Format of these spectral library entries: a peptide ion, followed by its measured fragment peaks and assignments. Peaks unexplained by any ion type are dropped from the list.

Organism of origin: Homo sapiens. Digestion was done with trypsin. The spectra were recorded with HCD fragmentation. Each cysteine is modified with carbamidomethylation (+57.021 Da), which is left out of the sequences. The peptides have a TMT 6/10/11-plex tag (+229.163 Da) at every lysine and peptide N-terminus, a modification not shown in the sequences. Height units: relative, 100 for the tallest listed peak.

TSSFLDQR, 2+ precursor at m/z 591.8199
120.081 21 immonium F
158.092 10 y(1)-NH3
175.119 42 y(1)
230.170 64 intact tag
285.168 8 y(2)-H2O
286.151 15 y(2)-NH3
303.178 100 y(2)
331.218 12 b(1)
505.281 18 b(3)
624.356 14 a(4)
652.350 29 b(4)
765.437 8 b(5)
880.462 41 b(6)
Chance of being right: 99%

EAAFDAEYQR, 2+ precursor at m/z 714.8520
112.087 15 immonium R-NH3
120.081 43 immonium F
136.076 66 immonium Y
158.093 16 y(1)-NH3
175.119 100 y(1)
230.170 84 intact tag
286.152 20 y(2)-NH3
292.129 12 int. YQ
331.217 26 a(1)
359.212 41 b(1)
430.250 23 b(2)
466.241 24 y(3)
501.286 35 b(3)
648.357 13 b(4)
666.321 94 y(5)
763.383 96 b(5)
834.422 39 b(6)
935.462 13 a(7)
963.464 52 b(7)
999.453 15 y(8)
1070.490 29 y(9)
Chance of being right: 99%

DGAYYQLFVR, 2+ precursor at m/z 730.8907
120.081 60 immonium F
136.076 89 immonium Y
158.093 25 y(1)-NH3
175.119 100 y(1)
230.171 74 intact tag
345.198 18 b(1)
473.255 20 b(3)
636.320 49 b(4)
799.383 24 b(5)
899.447 14 a(6)
927.445 44 b(6)
1040.526 22 b(7)
1116.583 47 y(9)
Chance of being right: 99%